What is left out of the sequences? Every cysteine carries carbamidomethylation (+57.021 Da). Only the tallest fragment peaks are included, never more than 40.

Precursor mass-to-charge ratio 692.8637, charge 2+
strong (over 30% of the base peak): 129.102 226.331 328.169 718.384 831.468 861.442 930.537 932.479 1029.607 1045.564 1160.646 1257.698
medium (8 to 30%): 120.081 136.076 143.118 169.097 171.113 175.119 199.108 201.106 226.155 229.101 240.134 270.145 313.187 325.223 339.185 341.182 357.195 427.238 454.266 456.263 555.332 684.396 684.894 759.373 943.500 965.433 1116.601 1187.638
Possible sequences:
#1 LAQEAINAVGEGGR | 0.90
Modifications: none; Mass error: +1.6 ppm; Matched intensity: 5%; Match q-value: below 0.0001; Precursor neutral mass: 1383.713 Da
Annotated peaks:
- y1, 175.12
- y8, 759.37
- y10, 943.50
- b3, 313.19
Another precursor seems to contribute: KPMVVLGSSALQR [z=2] - b2 226.16, b3 357.20, b4 456.26, b5 555.33, y7 718.38, y8 831.47, y9 930.54, y10 1029.61, y11 1160.65, y12 1257.70

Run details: Organism: Rattus norvegicus. Sample details: strain: Brown Norway; material: visual cortex. Protease: trypsin. Recorded on Orbitrap Exploris 480.